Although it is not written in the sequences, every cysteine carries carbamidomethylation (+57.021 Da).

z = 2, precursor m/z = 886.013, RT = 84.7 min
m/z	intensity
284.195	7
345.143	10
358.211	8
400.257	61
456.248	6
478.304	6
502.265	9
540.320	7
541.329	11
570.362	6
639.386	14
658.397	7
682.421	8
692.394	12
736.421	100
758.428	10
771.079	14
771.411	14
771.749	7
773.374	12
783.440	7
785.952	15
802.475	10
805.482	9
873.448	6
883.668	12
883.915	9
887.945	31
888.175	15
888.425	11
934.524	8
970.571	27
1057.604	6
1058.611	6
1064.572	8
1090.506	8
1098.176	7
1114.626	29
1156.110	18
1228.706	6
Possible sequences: {"ISVPFIGSPAPQVIFAK": "high"}
Calculated mass: 1770.0080 Da | Backbone bonds with an ion: 7 of 16 | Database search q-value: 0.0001 | Protein match: non-specific serine/threonine protein kinase (QVE165_LOCUS35830, A0A815JVF5) | Order taken from the database: I1-S2, P4-I6, P9-A10, P11-V13, I14-K17
Annotated peaks:
284.195	7	n/a
345.143	10	n/a
358.211	8	int. PFI
400.257	61	n/a
456.248	6	n/a
478.304	6	y4
502.265	9	int. PFIGS
540.320	7	n/a
541.329	11	n/a
570.362	6	n/a
639.386	14	b6-H2O
658.397	7	n/a
682.421	8	n/a
692.394	12	n/a
736.421	100	y14²⁺
758.428	10	n/a
771.079	14	n/a
771.411	14	n/a
771.749	7	n/a
773.374	12	n/a
783.440	7	b8-H2O
785.952	15	y15²⁺
802.475	10	y7
805.482	9	n/a
873.448	6	n/a
883.668	12	n/a
883.915	9	n/a
887.945	31	n/a
888.175	15	n/a
888.425	11	n/a
934.524	8	n/a
970.571	27	y9
1057.604	6	y10
1058.611	6	y10 13C
1064.572	8	n/a
1090.506	8	n/a
1098.176	7	n/a
1114.626	29	y11
1156.110	18	n/a
1228.706	6	n/a

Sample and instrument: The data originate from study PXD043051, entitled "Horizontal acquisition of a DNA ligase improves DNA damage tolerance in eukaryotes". The sample analysed here came from Adineta vaga. The sample: material: whole animal soluble protein extract. Digestion: trypsin. MS instrument: timsTOF Pro.